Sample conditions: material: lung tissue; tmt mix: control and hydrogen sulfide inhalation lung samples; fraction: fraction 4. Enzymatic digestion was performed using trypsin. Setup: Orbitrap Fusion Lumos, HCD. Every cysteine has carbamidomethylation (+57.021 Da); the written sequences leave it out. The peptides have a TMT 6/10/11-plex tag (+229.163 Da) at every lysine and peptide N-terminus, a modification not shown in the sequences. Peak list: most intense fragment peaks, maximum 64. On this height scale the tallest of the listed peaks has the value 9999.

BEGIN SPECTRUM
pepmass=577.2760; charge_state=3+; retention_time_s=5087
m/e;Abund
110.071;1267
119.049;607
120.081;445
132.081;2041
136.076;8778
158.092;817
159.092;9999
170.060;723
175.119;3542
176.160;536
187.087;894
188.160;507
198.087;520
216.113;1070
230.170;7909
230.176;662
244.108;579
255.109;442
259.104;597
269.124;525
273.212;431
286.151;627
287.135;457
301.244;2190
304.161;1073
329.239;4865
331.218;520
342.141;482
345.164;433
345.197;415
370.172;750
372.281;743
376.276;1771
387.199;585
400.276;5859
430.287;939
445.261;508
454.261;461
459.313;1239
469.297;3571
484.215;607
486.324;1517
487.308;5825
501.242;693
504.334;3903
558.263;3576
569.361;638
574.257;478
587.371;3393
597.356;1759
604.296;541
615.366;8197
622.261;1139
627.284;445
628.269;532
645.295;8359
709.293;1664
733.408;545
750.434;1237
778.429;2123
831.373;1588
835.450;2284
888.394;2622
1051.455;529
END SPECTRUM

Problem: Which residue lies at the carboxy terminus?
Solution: R = arginine.

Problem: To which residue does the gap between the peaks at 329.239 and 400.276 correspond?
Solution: The peaks are 71.037 apart, matching alanine (A) with residue mass 71.037.

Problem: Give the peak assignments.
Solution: [(175.12, "y1+"), (304.16, "y2+"), (622.26, "y5+"), (709.29, "y6+"), (329.24, "b1+"), (400.28, "b2+"), (487.31, "b3+"), (615.37, "b4+"), (778.43, "b5+"), (835.45, "b6+"), (158.09, "y1-NH3+"), (286.15, "y2-H2O+"), (287.14, "y2-NH3+"), (387.20, "y3-CH4SO+"), (501.24, "y4-CH4SO+"), (558.26, "y5-CH4SO+"), (645.30, "y6-CH4SO+"), (831.37, "y7-CH4SO+"), (888.39, "y8-CH4SO+"), (1051.46, "y9-CH4SO+"), (469.30, "b3-H2O+"), (597.36, "b4-H2O+"), (301.24, "a1+"), (372.28, "a2+"), (459.31, "a3+"), (587.37, "a4+"), (750.43, "a5+"), (216.11, "internal-GW-CO"), (244.11, "internal-GW"), (259.10, "internal-SGN"), (136.08, "imm Y"), (159.09, "imm W"), (230.17, "intact tag")]

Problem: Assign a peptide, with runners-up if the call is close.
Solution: VASQYGWSGNM[Oxidation]ER
Estimated confidence: 99%

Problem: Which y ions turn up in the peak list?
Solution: y1, y2, y5 and y6.

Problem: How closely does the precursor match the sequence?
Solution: Expected m/z 577.2770; deviation -1.8 ppm.

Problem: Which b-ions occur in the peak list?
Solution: b1, b2, b3, b4, b5 and b6.